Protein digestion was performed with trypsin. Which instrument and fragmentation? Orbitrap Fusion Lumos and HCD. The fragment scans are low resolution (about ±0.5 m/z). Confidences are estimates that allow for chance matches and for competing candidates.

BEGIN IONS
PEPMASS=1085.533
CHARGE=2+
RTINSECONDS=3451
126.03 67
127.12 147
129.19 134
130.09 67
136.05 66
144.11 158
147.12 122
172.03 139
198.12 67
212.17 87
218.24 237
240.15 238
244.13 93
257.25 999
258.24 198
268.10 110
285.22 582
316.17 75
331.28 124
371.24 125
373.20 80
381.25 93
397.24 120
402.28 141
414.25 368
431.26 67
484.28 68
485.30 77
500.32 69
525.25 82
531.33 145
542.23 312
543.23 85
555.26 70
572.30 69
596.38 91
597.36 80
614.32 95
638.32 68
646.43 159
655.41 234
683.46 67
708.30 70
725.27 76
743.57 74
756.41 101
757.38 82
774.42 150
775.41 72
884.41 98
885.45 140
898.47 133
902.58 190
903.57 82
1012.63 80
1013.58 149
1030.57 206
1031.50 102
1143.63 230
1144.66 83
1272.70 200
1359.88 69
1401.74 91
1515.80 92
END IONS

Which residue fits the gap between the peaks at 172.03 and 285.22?
Measured gap 113.19 versus residue mass 113.08: a match to leucine or isoleucine (L/I).

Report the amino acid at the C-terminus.
K (lysine).

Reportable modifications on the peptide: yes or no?
Yes, record carbamidomethylation on the N-terminus.

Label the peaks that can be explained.
y(1) +K = 147.12; y(2) +A = 218.24; y(3) +I = 331.28; y(4) +A = 402.28; y(5) +E = 531.33; y(6) +D = 646.43; y(7) +Q = 774.42; y(8) +Q = 902.58; y(9) +Q = 1030.57; y(10) +L = 1143.63; y(10)²⁺ = 572.30; y(11) +E = 1272.70; y(12) +E = 1401.74; y(13) +N = 1515.80; b(1) +(+57.02)-N = 172.03; b(2) +I = 285.22; b(3) +E = 414.25; b(4) +Q = 542.23; b(5) +L = 655.41; b(7) +NE = 898.47; y(1)-H2O = 129.19; y(7)-H2O = 756.41; y(8)-H2O = 884.41; y(8)-NH3 = 885.45; y(9)-H2O = 1012.63; y(9)-NH3 = 1013.58; b(2)-NH3 = 268.10; b(3)-NH3 = 397.24; b(4)-NH3 = 525.25; b(5)-NH3 = 638.32; a(1) = 144.11; a(2) = 257.25; b(4) isotope = 543.23; y(7) isotope = 775.41; y(8) isotope = 903.57; y(9) isotope = 1031.50; y(10) isotope = 1144.66

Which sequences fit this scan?
(+57.02)-NIEQLNEELQQQDEAIAK
Chance of being right: 85%

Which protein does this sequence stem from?
Myosin heavy chain (A0A913XA98), residues 960 to 977 (other genes whose proteins hold it: 1).